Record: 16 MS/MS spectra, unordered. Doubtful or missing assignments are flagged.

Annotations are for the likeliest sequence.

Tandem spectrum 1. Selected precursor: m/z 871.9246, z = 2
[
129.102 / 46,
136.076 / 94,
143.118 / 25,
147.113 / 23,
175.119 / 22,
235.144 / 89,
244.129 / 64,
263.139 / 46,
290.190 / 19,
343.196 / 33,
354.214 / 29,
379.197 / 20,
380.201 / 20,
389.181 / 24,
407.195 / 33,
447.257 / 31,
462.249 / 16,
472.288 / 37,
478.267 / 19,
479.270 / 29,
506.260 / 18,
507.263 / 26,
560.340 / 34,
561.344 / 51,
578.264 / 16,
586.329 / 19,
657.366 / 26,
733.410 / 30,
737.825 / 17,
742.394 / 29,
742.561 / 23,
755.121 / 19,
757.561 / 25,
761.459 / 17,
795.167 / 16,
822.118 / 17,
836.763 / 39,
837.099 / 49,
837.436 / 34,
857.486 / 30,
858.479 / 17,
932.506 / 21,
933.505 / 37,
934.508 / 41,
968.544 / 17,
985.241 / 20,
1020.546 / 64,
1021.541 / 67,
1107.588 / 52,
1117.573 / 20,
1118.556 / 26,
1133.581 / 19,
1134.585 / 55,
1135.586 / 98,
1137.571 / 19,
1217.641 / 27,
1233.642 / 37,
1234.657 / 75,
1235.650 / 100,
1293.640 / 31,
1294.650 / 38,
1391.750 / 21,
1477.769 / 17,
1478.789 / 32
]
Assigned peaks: 175.119 y1 | 472.288 y4 | 586.329 y5 | 657.366 y6 | 857.486 y8 | 1020.546 y9 | 1107.588 y10 | 1293.640 y12 | 136.076 imm. Y | 1021.541 y9+i | 1294.650 y12+i
Leading candidate: SGTGFGESYSLANPSIR - 0.99
Molecular formula: C75H115N21O27
Stretches of unproven order: S1-F5, G6-E7, S10-L11, P14-I16

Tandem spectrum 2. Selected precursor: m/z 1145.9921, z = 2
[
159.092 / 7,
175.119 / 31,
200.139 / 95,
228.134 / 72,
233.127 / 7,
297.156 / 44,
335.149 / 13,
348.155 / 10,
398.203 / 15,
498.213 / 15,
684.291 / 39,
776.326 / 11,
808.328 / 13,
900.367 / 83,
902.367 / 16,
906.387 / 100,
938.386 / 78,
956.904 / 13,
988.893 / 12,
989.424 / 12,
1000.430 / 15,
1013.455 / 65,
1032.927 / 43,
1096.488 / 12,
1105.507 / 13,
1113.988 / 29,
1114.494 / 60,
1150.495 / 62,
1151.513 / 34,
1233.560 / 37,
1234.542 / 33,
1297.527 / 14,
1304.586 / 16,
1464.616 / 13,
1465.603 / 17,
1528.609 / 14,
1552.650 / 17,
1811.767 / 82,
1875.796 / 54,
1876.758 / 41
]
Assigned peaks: 175.119 y1 | 335.149 y2 | 498.213 y3 | 684.291 y4 | 900.367 y6 | 1013.455 y7 | 1150.495 y8 | 1297.527 y9 | 1528.609 y11 | 808.328 y12^2 | 938.386 y14^2 | 988.893 y15^2 | 228.134 b2 | 1304.586 y10-64 | 1464.616 y11-64 | 776.326 y12-64^2 | 1811.767 y14-64 | 906.387 y14-64^2 | 956.904 y15-64^2 | 297.156 b3-18 | 398.203 b4-18 | 200.139 a2 | 1113.988 prec-64^2 | 348.155 int PYS | 159.092 imm. W | 1114.494 prec-64^2+i
Leading candidate: NISTPYSC[Carbamidomethyl]AM[Oxidation]HLSEWYC[Carbamidomethyl]R - 0.99
Molecular formula: C98H143N27O31S3
Stretches of unproven order: N1-I2, P5-Y6, C8-A9, S13-E14

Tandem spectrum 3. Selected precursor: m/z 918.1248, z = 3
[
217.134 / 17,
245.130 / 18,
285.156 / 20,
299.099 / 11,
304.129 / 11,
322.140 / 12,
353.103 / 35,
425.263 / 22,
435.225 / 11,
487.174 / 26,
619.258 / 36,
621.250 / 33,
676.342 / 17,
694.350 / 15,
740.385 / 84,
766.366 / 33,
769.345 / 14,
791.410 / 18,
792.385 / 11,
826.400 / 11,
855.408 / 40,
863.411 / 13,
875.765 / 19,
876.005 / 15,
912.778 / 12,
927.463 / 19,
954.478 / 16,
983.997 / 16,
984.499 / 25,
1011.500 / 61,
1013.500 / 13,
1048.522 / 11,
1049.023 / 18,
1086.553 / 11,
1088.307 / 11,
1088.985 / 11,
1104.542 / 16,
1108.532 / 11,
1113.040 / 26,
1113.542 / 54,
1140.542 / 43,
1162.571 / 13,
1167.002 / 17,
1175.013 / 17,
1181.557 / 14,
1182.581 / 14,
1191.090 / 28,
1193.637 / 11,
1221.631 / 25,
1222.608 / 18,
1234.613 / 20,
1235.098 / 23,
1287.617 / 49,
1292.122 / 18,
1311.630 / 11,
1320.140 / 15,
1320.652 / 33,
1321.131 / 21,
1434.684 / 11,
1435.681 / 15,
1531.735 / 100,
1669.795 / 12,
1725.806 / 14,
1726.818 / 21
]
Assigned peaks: 425.263 y3 | 740.385 y5 | 855.408 y6 | 954.478 y7 | 1011.500 y8 | 1140.542 y9 | 1287.617 y10 | 1434.684 y11 | 1531.735 y12 | 766.366 y12^2 | 1725.806 y14 | 863.411 y14^2 | 927.463 y15^2 | 983.997 y16^2 | 1048.522 y17^2 | 1113.040 y18^2 | 1162.571 y19^2 | 1191.090 y20^2 | 1234.613 y21^2 | 1320.140 y23^2 | 285.156 b3 | 1221.631 b12 | 826.400 y13-17^2 | 1104.542 y18-17^2 | 1182.581 y20-17^2 | 1311.630 y23-17^2 | 769.345 b8-17 | 217.134 int PF-28 | 245.130 int PF | 984.499 y16^2+i | 1049.023 y17^2+i | 1113.542 y18^2+i | 1320.652 y23^2+i | 1435.681 y11+i | 1726.818 y14+i
Leading candidate: IGNSGVEEIKGHPFFEGVDWEHIR - 0.99
Molecular formula: C125H182N34O37
Stretches of unproven order: G2-N3, G11-H12, W20-E21, H22-R24

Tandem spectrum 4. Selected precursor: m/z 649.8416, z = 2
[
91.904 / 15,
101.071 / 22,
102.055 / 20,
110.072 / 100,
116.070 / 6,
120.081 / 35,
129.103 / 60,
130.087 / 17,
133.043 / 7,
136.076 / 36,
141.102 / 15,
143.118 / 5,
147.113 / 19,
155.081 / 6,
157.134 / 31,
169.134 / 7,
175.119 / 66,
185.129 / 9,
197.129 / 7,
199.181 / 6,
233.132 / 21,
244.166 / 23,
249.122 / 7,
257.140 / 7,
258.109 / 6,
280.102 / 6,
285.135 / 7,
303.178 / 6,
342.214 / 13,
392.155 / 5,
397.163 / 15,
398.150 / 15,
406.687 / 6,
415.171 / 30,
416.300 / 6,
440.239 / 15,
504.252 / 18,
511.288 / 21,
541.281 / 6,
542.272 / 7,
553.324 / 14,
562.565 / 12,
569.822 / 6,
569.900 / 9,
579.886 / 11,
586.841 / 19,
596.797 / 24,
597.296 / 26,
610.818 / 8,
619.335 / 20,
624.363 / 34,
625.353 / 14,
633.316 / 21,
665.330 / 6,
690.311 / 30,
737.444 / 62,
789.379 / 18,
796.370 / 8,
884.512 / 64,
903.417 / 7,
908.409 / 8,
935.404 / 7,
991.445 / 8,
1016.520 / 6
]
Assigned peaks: 175.119 y1 | 303.178 y2 | 440.239 y3 | 553.324 y4 | 624.363 y5 | 737.444 y6 | 884.512 y7 | 511.288 y8^2 | 415.171 b3 | 397.163 b3-18 | 398.150 b3-17 | 157.134 int LA-28 | 185.129 int LA | 257.140 int HF-28 | 285.135 int HF | 101.071 imm. Q | 110.072 imm. H | 120.081 imm. F | 136.076 imm. Y
Leading candidate: YNHFLAIHQR - 0.99
Molecular formula: C60H87N19O14
Stretches of unproven order: Y1-N2

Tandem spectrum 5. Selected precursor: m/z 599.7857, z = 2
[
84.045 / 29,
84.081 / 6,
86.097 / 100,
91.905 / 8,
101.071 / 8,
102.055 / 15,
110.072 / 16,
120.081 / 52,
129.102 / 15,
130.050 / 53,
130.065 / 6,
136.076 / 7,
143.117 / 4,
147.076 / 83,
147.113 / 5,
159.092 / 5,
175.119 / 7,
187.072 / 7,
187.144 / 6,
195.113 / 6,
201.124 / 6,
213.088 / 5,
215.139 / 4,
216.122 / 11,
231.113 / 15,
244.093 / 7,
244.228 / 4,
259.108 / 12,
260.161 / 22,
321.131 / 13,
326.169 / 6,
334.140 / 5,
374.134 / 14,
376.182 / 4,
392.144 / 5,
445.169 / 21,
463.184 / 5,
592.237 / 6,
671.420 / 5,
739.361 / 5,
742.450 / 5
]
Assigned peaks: 147.076 y1 | 260.161 y2 | 392.144 b3 | 463.184 b4 | 130.050 y1-17 | 259.108 b2-18 | 374.134 b3-18 | 445.169 b4-18 | 592.237 b5-18 | 102.055 a1 | 187.072 int DA | 187.144 int TL-28 | 215.139 int TL | 334.140 int FDA | 84.045 imm. E-18 | 86.097 imm. L/I | 101.071 imm. Q | 120.081 imm. F
Leading candidate: EFDAFVETLQ - 0.90
Molecular formula: C55H79N11O19
Stretches of unproven order: E1-D3, F5-T8

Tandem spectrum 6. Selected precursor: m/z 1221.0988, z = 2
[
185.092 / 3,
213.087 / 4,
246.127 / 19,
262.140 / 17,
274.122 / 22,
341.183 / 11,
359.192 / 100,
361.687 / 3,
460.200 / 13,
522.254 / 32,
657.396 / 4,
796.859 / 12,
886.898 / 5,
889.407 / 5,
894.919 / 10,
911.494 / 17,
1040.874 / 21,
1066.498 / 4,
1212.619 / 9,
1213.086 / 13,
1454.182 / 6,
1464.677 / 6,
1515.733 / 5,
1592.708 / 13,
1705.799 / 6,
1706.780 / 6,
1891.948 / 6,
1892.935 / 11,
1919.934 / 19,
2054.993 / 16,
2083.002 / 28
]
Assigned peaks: 262.140 y2 | 359.192 y3 | 522.254 y4 | 274.122 b2 | 460.200 b3 | 1592.708 b12 | 796.859 b12^2 | 1705.799 b13 | 1919.934 b15 | 2083.002 b16 | 341.183 y3-18 | 894.919 b14-18^2 | 246.127 a2 | 2054.993 a16 | 185.092 int PD-28 | 213.087 int PD
Leading candidate: C[Carbamidomethyl]IWLNSQFREEEITLYPDK - 0.90
Molecular formula: C110H165N27O34S
Stretches of unproven order: C1-I2, L4-E12, T14-L15, D18-K19

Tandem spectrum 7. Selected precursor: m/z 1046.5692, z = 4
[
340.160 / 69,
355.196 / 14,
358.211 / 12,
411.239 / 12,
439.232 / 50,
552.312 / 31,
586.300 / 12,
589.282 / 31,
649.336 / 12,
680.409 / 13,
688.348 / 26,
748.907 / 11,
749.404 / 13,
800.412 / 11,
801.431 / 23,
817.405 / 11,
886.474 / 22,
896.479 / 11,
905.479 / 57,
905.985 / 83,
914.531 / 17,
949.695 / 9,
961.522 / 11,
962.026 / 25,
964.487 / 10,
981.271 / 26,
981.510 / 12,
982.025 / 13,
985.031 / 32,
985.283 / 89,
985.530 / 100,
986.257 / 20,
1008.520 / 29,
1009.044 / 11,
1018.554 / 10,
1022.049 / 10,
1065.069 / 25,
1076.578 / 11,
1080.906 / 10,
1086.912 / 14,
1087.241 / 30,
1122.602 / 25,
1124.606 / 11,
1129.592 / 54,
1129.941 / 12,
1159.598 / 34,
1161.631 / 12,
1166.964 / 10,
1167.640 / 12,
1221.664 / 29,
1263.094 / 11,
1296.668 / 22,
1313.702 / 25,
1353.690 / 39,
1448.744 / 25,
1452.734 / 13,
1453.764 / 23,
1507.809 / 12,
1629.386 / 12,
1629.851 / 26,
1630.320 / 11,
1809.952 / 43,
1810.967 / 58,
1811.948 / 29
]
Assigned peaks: 589.282 y5 | 688.348 y6 | 801.431 y7 | 914.531 y8 | 1159.598 y10 | 1296.668 y11 | 1353.690 y12 | 1452.734 y13 | 800.412 y14^2 | 1809.952 y16 | 905.479 y16^2 | 962.026 y17^2 | 1018.554 y18^2 | 1166.964 y30^3 | 985.031 y34^4 | 586.300 b5 | 355.196 y3-18 | 896.479 y16-18^2 | 1008.520 b17-18^2 | 1009.044 b17-17^2 | 1122.602 b19-17^2 | 340.160 int PNQ | 358.211 int PFL | 439.232 int PNQV | 552.312 int PNQVL | 680.409 int PNQVLK | 905.985 y16^2+i | 985.283 y34^4+i | 985.530 y34^4+2i | 1810.967 y16+i
Leading candidate: VFPNQVLKPFLEDSKYQNLLPLFVGHNMLLVSEEPK - 0.90
Molecular formula: C196H304N46O53S
Stretches of unproven order: V1-F2, P3-Q5, L7-N18, P21-L22, N27-M28, S32-K36

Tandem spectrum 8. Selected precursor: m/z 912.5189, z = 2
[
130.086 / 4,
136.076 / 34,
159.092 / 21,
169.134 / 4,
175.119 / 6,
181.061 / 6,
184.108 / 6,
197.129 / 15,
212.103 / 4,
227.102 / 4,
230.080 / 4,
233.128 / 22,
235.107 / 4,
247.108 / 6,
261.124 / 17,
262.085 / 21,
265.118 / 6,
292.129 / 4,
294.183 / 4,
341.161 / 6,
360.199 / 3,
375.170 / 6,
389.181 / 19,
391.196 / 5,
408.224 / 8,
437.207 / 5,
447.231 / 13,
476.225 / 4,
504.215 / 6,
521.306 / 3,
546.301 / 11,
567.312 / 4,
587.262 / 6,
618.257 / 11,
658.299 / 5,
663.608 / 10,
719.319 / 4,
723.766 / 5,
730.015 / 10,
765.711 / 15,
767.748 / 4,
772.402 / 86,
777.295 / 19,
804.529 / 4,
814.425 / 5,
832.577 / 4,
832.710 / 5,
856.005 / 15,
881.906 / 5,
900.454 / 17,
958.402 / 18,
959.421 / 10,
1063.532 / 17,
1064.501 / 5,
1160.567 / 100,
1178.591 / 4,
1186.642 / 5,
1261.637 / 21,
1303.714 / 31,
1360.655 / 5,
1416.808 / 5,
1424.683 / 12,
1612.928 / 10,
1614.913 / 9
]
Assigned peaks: 1303.714 y11 | 1416.808 y12 | 1612.928 y14 | 212.103 b2 | 408.224 b4 | 521.306 b5 | 130.086 y1-17 | 292.129 b3-17 | 391.196 b4-17 | 184.108 a2 | 136.076 imm. Y
Leading candidate: NPPVIPVLQEIYKGEK - 0.60

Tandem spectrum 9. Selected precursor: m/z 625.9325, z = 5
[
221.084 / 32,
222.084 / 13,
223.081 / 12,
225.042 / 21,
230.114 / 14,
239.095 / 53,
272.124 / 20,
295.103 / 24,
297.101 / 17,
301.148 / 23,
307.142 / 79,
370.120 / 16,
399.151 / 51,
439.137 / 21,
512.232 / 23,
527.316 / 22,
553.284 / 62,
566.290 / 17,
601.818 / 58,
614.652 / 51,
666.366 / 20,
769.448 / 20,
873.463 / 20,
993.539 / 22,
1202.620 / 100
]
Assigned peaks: 307.142 y2 | 553.284 y4 | 666.366 y5 | 1202.620 y10 | 601.818 y10^2 | 614.652 y16^3 | 230.114 b2 | 301.148 b3 | 527.316 b5 | 769.448 b7 | 272.124 int VGD | 399.151 int PDAD | 512.232 int PDADI
Leading candidate: TQAILLEMVGDLPDADIKPPENVLFVC[Carbamidomethyl]K - 0.90
Molecular formula: C140H229N33O43S2
Stretches of unproven order: T1-Q2, L6-E7, M8-L12, P13-K18, P19-V23, F25-V26, C27-K28

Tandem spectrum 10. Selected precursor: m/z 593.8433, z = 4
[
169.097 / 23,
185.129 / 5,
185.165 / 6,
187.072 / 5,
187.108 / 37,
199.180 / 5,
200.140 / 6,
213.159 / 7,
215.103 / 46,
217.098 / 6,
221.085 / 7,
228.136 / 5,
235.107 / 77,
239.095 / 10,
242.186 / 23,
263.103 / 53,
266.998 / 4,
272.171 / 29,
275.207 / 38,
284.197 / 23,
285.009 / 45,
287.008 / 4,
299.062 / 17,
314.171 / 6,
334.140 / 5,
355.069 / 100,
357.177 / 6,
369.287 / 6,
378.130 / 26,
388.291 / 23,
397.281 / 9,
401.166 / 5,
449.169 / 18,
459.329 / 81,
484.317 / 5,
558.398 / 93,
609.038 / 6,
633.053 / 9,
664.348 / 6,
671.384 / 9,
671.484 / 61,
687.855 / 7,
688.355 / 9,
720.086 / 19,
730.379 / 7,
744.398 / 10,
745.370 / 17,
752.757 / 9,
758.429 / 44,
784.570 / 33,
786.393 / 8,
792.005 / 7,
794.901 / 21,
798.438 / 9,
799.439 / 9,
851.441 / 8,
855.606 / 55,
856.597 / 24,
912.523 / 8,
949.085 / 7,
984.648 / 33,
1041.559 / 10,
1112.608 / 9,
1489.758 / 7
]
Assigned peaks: 275.207 y2 | 388.291 y3 | 459.329 y4 | 558.398 y5 | 671.484 y6 | 851.441 b16^2 | 199.180 a2 | 284.197 int LVA | 314.171 int EAL | 397.281 int LVAL
Leading candidate: LITEALSVSQERVGMSLVALKK - 0.60

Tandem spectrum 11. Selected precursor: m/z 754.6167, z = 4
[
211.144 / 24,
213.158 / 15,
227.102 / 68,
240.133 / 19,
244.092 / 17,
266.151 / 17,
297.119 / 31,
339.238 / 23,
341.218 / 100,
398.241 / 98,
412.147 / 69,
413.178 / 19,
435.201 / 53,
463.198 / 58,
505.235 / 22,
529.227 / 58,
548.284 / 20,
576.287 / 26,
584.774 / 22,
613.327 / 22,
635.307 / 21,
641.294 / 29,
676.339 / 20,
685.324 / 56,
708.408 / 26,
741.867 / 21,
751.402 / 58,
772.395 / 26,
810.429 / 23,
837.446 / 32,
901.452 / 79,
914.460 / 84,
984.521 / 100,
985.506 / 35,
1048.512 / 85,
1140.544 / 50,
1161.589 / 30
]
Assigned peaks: 341.218 y3 | 398.241 y4 | 772.395 y7 | 901.452 y8 | 1048.512 y9 | 1161.589 y10 | 529.227 b5 | 708.408 y7-64 | 837.446 y8-64 | 984.521 y9-64 | 297.119 b3-18 | 412.147 b4-18 | 339.238 int PLK
Leading candidate: EGQDVPLKPDAEYPEWLFEM[Oxidation]NLGPPK - 0.90
Molecular formula: C138H203N31O43S
Stretches of unproven order: E1-V5, P6-W16, M20-L22, P24-K26

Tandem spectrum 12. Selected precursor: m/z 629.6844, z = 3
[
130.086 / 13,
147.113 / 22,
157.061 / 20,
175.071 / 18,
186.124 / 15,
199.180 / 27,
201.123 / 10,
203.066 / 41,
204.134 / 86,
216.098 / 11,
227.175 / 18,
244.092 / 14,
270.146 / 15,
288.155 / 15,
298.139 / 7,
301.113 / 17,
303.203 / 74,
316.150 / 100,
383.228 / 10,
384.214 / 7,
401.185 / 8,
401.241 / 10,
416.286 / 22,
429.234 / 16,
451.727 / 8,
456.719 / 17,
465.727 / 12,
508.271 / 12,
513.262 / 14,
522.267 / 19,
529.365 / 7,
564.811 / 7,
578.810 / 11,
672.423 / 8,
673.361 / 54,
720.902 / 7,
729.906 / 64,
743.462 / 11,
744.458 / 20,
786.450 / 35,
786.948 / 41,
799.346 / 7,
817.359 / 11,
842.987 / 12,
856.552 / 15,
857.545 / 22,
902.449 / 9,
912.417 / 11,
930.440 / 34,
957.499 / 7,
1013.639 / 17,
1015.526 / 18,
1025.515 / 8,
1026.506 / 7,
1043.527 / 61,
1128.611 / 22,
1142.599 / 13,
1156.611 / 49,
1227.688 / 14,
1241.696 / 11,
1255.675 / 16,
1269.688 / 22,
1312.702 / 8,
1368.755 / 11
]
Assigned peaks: 147.113 y1 | 204.134 y2 | 303.203 y3 | 416.286 y4 | 529.365 y5 | 744.458 y7 | 673.361 y12^2 | 729.906 y13^2 | 786.450 y14^2 | 842.987 y15^2 | 203.066 b2 | 316.150 b3 | 429.234 b4 | 957.499 b9 | 130.086 y1-17 | 186.124 y2-18 | 720.902 y13-18^2 | 298.139 b3-18 | 175.071 a2 | 288.155 a3 | 401.241 a4 | 199.180 int LL-28 | 201.123 int LS | 216.098 int NT | 227.175 int LL | 786.948 y14^2+i
Leading candidate: SDLLLSGRDWNTLIVGK - 0.99
Molecular formula: C84H139N23O26
Stretches of unproven order: S1-D2, S6-D9, N11-T12

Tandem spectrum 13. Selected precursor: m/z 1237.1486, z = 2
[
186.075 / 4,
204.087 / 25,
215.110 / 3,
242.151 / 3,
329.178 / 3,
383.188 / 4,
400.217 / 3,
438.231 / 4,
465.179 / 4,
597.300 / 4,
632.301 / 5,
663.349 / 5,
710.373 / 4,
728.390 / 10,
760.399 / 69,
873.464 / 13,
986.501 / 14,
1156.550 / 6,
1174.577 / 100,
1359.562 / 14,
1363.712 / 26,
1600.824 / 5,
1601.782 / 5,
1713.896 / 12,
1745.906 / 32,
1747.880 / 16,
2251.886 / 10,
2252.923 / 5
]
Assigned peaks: 438.231 y3 | 663.349 y5 | 760.399 y6 | 1363.712 y11 | 1745.906 y15 | 873.464 y15^2 | 400.217 b4 | 728.390 b7 | 1600.824 b15 | 1713.896 b16 | 383.188 b4-17 | 597.300 b6-18 | 710.373 b7-18 | 242.151 int LQ
Leading candidate: ASLQSQLPEGVPQHQLPPQYQK - 0.90
Molecular formula: C110H173N31O34
Stretches of unproven order: A1-Q4, S5-L7, P8-V11, P12-Q15, P18-Q19, Y20-K22

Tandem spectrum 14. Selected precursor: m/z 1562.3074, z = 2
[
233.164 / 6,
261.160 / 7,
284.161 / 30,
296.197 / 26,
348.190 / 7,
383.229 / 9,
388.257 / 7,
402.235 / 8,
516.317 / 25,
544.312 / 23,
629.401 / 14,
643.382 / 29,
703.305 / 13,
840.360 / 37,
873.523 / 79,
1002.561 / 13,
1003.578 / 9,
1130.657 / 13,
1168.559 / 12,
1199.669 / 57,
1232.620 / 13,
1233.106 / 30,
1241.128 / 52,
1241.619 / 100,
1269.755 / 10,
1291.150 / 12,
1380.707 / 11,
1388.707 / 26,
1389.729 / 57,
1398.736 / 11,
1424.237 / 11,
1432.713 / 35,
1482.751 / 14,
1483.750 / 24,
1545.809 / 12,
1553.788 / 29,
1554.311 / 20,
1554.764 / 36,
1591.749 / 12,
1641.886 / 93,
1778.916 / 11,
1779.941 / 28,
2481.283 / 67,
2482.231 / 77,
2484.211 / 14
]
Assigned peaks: 388.257 y3 | 516.317 y4 | 629.401 y5 | 873.523 y7 | 1002.561 y8 | 1130.657 y9 | 1641.886 y13 | 1778.916 y14 | 1241.128 y20^2 | 1388.707 y23^2 | 261.160 b2 | 348.190 b3 | 544.312 b5 | 643.382 b6 | 1482.751 b13 | 1432.713 b24^2 | 1232.620 y20-17^2 | 233.164 a2 | 1553.788 prec-17^2 | 284.161 int SPV | 296.197 int PVV | 383.229 int SPVV | 703.305 int PNYDNV | 1241.619 y20^2+i | 1483.750 b13+i
Leading candidate: FLSPVVPNYDNVHPNYHKEPFLQQLK - 0.99
Molecular formula: C147H215N37O39
Stretches of unproven order: F1-L2, P4-V5, P7-V12, P14-H17, P20-F21, L25-K26

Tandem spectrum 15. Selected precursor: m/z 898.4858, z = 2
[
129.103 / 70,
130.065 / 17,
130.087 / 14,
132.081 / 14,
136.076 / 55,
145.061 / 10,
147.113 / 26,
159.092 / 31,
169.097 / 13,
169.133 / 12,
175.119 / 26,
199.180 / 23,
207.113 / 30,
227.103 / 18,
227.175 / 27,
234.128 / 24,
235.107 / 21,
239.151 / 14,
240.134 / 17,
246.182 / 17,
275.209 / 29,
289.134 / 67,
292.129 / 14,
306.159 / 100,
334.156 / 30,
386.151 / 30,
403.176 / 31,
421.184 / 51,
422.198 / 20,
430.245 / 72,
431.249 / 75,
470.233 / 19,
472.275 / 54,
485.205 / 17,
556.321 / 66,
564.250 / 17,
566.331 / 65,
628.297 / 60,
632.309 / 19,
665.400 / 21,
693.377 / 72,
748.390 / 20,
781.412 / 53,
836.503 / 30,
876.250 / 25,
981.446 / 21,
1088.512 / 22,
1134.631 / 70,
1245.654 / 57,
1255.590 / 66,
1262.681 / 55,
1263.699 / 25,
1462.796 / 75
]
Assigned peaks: 147.113 y1 | 275.209 y2 | 566.331 y4 | 665.400 y5 | 1134.631 y9 | 1262.681 y10 | 1462.796 y12 | 334.156 b2 | 421.184 b3 | 129.103 y1-18 | 130.087 y1-17 | 1245.654 y10-17 | 403.176 b3-18 | 306.159 a2 | 470.233 int IQNN | 136.076 imm. Y | 159.092 imm. W
Leading candidate: WFSIQNNQLVYQKK - 0.90
Molecular formula: C84H126N22O22
Stretches of unproven order: W1-F2, N6-L9, Y11-Q12

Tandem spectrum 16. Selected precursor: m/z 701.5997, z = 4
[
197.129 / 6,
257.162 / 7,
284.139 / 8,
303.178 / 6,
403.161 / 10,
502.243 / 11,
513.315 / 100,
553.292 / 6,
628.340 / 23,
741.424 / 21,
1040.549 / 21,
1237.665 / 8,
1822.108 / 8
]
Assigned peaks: 303.178 y2 | 513.315 y4 | 257.162 y4^2 | 628.340 y5 | 741.424 y6 | 1040.549 y9 | 403.161 b4-18 | 197.129 int PV | 284.139 int PW
Leading candidate: DAFSLLAYSDPWNSPVGNQLDPIQR - 0.60

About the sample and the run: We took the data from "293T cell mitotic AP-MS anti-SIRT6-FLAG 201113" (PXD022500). Origin (species): Homo sapiens. The study asks how SIRT6 and the anaphase-promoting complex (APC/C) regulate each other during mitosis. HEK293T cells stably expressing FLAG-tagged SIRT6 or an empty vector were arrested in mitosis with paclitaxel, and anti-FLAG immunoprecipitates were analysed by affinity purification mass spectrometry to find SIRT6 interaction partners. The sample: strain: HEK293T; material: cells; treatment: paclitaxel (mitotic arrest); time: mitosis; medium: DMEM with 10% fetal bovine serum; extract: anti-FLAG immunoprecipitation, in-gel digest. The proteins had been digested by trypsin. Spectra were recorded on Q Exactive HF using HCD fragmentation.